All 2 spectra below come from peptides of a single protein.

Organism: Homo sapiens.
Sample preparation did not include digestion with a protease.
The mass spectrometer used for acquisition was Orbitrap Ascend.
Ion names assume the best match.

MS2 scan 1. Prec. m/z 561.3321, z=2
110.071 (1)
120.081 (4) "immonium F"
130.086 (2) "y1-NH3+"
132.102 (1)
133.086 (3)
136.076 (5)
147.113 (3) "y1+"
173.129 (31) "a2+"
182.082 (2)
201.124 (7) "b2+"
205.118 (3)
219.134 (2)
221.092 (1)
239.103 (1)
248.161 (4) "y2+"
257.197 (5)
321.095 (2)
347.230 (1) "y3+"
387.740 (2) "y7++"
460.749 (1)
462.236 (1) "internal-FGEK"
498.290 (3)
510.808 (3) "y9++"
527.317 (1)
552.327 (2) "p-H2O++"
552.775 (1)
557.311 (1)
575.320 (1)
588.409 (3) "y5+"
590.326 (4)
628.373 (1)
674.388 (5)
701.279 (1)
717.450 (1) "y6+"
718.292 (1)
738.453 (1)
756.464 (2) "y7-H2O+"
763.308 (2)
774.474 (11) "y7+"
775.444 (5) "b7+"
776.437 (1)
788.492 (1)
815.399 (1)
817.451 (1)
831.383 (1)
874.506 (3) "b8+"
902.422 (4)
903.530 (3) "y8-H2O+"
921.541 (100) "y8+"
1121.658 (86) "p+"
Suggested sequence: TVFGEKLVTK
Posterior probability: 99%

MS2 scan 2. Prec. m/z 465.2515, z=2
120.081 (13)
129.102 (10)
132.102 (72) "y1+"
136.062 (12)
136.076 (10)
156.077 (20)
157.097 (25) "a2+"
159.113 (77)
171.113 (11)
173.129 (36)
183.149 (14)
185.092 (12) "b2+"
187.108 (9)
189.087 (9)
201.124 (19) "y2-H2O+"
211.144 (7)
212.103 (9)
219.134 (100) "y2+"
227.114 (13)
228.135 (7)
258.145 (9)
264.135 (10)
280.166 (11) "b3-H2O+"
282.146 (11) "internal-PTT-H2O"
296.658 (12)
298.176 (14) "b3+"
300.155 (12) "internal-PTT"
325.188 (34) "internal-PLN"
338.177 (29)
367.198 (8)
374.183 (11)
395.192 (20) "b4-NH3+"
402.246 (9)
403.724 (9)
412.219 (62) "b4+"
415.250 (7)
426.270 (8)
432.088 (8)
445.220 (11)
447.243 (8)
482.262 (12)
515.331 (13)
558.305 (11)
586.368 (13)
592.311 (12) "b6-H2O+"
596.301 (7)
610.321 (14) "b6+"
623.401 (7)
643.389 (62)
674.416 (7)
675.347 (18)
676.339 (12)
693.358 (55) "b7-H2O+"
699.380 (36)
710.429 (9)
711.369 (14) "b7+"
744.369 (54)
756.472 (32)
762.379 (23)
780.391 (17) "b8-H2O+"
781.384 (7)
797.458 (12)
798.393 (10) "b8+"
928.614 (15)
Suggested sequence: SPLNPTTSL
Posterior probability: 99%

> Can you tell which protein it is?
1-phosphatidylinositol 4,5-bisphosphate phosphodiesterase epsilon-1 (PLCE1, Q9P212).